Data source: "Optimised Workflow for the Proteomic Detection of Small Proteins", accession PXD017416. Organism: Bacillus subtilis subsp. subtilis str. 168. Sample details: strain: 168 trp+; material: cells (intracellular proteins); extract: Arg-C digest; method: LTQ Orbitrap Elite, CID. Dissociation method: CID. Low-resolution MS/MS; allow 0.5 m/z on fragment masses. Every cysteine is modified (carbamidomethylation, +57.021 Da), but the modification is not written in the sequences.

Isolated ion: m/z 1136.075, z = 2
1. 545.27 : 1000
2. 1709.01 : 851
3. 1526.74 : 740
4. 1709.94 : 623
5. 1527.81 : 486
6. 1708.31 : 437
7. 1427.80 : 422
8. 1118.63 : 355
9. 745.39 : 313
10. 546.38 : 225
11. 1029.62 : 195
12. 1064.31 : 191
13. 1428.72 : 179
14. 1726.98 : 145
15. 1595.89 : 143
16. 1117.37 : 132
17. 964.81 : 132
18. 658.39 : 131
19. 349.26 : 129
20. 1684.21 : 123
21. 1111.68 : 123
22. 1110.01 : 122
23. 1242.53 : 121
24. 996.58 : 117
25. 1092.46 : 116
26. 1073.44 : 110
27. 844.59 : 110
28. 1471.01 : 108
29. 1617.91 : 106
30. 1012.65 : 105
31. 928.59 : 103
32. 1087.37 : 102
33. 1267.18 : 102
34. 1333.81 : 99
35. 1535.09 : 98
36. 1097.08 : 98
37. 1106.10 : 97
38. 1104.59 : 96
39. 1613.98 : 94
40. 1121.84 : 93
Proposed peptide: [Delta:H(2)C(2)]-MADPTIVEEVMNAVSIPVMAK
Chance of being right: 0.40
Labelled peaks:
1. 545.27 : 1000 y5
2. 1709.01 : 851 unassigned
3. 1526.74 : 740 b14
4. 1709.94 : 623 unassigned
5. 1527.81 : 486 b14+i
6. 1708.31 : 437 unassigned
7. 1427.80 : 422 b13
8. 1118.63 : 355 unassigned
9. 745.39 : 313 y7
10. 546.38 : 225 y5+i
11. 1029.62 : 195 y10
12. 1064.31 : 191 unassigned
13. 1428.72 : 179 b13+i
14. 1726.98 : 145 b16
15. 1595.89 : 143 b15-18
16. 1117.37 : 132 unassigned
17. 964.81 : 132 y18(2+)
18. 658.39 : 131 y6
19. 349.26 : 129 y3
20. 1684.21 : 123 unassigned
21. 1111.68 : 123 b10
22. 1110.01 : 122 unassigned
23. 1242.53 : 121 b11
24. 996.58 : 117 unassigned
25. 1092.46 : 116 unassigned
26. 1073.44 : 110 unassigned
27. 844.59 : 110 y8
28. 1471.01 : 108 unassigned
29. 1617.91 : 106 unassigned
30. 1012.65 : 105 b9 or y10-17
31. 928.59 : 103 unassigned
32. 1087.37 : 102 unassigned
33. 1267.18 : 102 unassigned
34. 1333.81 : 99 unassigned
35. 1535.09 : 98 unassigned
36. 1097.08 : 98 unassigned
37. 1106.10 : 97 unassigned
38. 1104.59 : 96 unassigned
39. 1613.98 : 94 b15
40. 1121.84 : 93 unassigned